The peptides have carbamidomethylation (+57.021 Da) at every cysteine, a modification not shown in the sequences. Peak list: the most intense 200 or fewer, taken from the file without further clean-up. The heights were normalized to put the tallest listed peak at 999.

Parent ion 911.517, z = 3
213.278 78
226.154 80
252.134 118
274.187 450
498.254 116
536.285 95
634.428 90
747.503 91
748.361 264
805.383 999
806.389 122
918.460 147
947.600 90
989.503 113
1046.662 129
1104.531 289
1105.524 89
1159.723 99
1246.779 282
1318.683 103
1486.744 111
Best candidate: PKPVVLIAEVLSPATIDALGPDFDVR
ID confidence: 99%
Mods: none
Monoisotopic mass: 2731.5160 Da
Explained intensity: 93%
Observed mass: 2731.529 Da
Stretches of unproven order: P1-K2, P3-L6, A8-E9, P13-A14, T15-I16, P21-D22, F23-D24, V25-R26
Peak identities:
b_2 226.15
y_2 274.19
int PATID 498.25
y_4 536.29
b_6 634.43
b_7 747.50
y_6 748.36
y_7 805.38
y_7 isotope 806.39
y_8 918.46
b_9 947.60
y_9 989.50
b_10 1046.66
y_10 1104.53
b_11 1159.72
b_12 1246.78
y_12 1318.68
y_14 1486.74

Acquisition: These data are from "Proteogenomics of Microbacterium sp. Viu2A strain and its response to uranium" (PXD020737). The sample comes from Microbacterium sp. Conditions of this sample: strain: Viu2A. The proteins had been digested by trypsin. Data acquired on Q Exactive HF.